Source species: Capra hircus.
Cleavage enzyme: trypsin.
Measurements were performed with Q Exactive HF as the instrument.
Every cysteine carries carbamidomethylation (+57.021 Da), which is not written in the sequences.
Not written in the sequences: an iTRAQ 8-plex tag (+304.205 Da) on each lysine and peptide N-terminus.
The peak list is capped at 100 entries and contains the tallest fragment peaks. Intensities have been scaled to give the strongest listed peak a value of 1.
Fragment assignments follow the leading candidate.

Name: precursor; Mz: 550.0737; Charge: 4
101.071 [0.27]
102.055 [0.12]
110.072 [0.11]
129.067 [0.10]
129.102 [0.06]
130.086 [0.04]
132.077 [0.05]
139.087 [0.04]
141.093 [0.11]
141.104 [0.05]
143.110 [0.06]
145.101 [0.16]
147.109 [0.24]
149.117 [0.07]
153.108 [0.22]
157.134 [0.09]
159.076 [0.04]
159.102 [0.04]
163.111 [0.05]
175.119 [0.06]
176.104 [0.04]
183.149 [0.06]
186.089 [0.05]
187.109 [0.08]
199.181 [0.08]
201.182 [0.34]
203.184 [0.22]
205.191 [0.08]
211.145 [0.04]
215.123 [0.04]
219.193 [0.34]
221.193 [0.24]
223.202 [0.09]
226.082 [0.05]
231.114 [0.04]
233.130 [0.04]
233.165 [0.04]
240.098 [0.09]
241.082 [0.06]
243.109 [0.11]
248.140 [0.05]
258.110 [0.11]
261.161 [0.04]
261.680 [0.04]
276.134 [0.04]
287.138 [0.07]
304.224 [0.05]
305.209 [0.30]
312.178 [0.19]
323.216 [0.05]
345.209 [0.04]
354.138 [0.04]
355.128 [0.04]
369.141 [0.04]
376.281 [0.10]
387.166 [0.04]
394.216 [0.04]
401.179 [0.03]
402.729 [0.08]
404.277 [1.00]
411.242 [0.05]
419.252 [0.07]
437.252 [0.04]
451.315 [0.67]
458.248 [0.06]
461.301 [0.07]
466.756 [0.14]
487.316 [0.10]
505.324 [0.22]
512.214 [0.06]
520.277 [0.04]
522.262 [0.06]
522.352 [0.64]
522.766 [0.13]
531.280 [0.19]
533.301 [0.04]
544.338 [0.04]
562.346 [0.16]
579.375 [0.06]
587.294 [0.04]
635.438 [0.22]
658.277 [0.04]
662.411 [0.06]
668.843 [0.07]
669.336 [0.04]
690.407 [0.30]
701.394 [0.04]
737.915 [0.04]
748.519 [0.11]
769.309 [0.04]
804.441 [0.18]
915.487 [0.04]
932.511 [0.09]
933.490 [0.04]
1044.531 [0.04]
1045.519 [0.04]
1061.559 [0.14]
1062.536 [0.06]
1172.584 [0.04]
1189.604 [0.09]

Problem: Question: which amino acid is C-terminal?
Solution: K, that is, lysine.

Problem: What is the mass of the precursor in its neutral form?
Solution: Subtract 1.00728 from the m/z and multiply the result by 4: 2196.266 Da.

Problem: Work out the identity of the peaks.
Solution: 451.32 y1 +K | 522.35 y2 +A | 261.68 y2²⁺ | 635.44 y3 +L | 748.52 y4 +L | 404.28 b1 +V | 505.32 b2 +T | 562.35 b3 +G | 690.41 b4 +Q | 804.44 b5 +N | 932.51 b6 +Q | 1061.56 b7 +E | 1189.60 b8 +Q | 487.32 b2-H2O | 544.34 b3-H2O | 915.49 b6-NH3 | 1044.53 b7-NH3 | 1172.58 b8-NH3 | 376.28 a1 | 662.41 a4 | 101.07 Q immonium | 102.06 E immonium | 305.21 whole tag

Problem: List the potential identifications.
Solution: VTGQNQEQFLLLAK (prob. 99%)

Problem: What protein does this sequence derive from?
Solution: PCI domain-containing protein (A0A8C2NDE8), residues 85 to 98; number of other genes with the same peptide: 2.